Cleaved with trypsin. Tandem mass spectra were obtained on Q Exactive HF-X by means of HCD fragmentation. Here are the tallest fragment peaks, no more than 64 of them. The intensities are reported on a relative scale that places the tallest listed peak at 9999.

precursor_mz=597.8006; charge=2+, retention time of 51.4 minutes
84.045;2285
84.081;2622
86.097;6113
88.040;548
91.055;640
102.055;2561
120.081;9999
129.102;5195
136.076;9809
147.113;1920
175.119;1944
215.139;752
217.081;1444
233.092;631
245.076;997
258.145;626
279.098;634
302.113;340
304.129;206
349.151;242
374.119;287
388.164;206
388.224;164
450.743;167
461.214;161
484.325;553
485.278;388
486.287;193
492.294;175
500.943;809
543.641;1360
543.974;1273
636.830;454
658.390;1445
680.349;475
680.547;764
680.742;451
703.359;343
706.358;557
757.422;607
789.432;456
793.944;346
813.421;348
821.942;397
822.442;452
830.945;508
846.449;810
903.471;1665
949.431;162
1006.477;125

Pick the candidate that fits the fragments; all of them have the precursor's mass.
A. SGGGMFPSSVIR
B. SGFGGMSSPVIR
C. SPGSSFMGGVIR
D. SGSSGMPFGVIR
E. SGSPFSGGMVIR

Answer: B

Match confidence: 99%
Assignments:
86.10 → imm L/I
120.08 → imm F
175.12 → y1
349.15 → b4
388.16 → b5-H2O
484.33 → y4
658.39 → y6
789.43 → y7
846.45 → y8
903.47 → y9